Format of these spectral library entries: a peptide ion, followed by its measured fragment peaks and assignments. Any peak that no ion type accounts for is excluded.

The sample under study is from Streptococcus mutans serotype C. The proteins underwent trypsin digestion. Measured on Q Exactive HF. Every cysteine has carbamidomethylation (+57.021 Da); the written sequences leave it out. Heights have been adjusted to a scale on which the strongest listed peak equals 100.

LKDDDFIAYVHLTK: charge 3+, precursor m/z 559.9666
120.081 59 imm F
129.102 100 y1-H2O+
130.086 21 y1-NH3+
136.076 54 imm Y
147.112 26 y1+
242.186 9 b2+
248.160 12 y2+
346.087 39 internal DDD
350.218 13 internal VHL
352.195 7 internal HLT
361.243 18 y3+
400.197 21 internal YVH
471.234 21 internal AYVH
480.291 5 y4-H2O+
493.154 16 internal DDDF
498.303 40 y4+
513.281 15 internal YVHL
587.266 19 b5+
597.371 29 y5+
706.337 9 a6+
734.333 55 b6+
760.434 33 y6+
831.470 62 y7+
918.461 5 b8+
944.548 12 y8+
Reliability: 99%

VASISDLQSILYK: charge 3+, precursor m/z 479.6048
101.072 15 imm Q
129.102 100 y1-H2O+
130.086 28 y1-NH3+
136.076 61 imm Y
143.118 69 a2+
147.112 54 y1+
171.112 24 b2+
173.128 75 internal SI-CO
201.124 65 internal SI
240.133 16 b3-H2O+
258.145 16 b3+
310.176 74 y2+
423.259 50 y3+
623.379 52 y5+
734.401 16 y6-NH3+
1066.586 16 y9+
Reliability: 99%

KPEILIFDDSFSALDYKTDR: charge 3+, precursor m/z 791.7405
175.119 47 y1+
199.107 24 internal PE-CO
199.181 14 internal IL-CO
226.155 38 b2+
227.102 35 internal PE
227.176 13 internal IL
243.134 12 internal EI
263.100 11 internal FD
337.188 13 b3-H2O+
340.186 45 internal PEI
341.680 17 y5++
355.198 13 b3+
378.129 14 internal FDD
391.193 37 y3+
453.269 32 internal PEIL
455.735 13 y7++
465.158 10 internal FDDS
468.281 21 b4+
519.289 28 y4+
534.770 15 y9++
581.367 30 b5+
682.351 78 y5+
694.447 52 b6+
797.377 99 y6+
840.387 19 y14++
841.516 16 b7+
910.462 79 y7+
981.497 63 y8+
1068.527 100 y9+
1071.572 26 b9+
1140.585 21 b10-H2O+
1158.608 42 b10+
1215.591 25 y10+
1302.617 13 y11+
1305.670 19 b11+
1417.650 20 y12+
1532.696 26 y13+
1679.755 21 y14+
Reliability: 99%

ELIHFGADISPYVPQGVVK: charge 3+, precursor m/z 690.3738
147.113 9 y1+
201.123 8 internal IS
215.140 3 a2+
226.119 8 internal PQ
233.128 23 internal PY-CO
243.133 3 b2+
246.182 3 y2+
261.123 28 internal PY
283.140 9 internal PQG
348.154 6 internal SPY
360.191 10 internal PYV
382.208 23 internal VPQG
402.271 8 y4+
475.267 6 b4-H2O+
481.278 12 internal PQGVV
493.273 13 b4+
493.787 8 y9++
528.296 3 y10-H2O++
627.382 100 y6+
640.342 9 b5+
642.323 5 internal PYVPQG
679.358 6 b6-H2O+
726.450 20 y7+
750.388 6 b7-H2O+
768.398 7 b7+
865.419 16 b8-H2O+
883.430 43 b8+
889.517 14 y8+
968.518 5 a9+
986.567 31 y9+
996.515 14 b9+
1065.542 18 b10-H2O+
1083.554 14 b10+
1343.647 3 b12+
Reliability: 99%

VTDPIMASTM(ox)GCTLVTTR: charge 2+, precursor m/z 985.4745
175.119 14 y1+
276.166 14 y2+
298.140 15 b3-H2O+
326.174 26 internal DPI
377.216 59 y3+
526.289 24 b5+
690.411 16 y6+
907.462 63 y8+
990.497 16 y9-CH4SO+
1054.496 24 y9+
1091.544 28 y10-CH4SO+
1242.593 82 y11+
1249.625 86 y12-CH4SO+
1313.617 100 y12+
1444.653 56 y13+
Reliability: 99%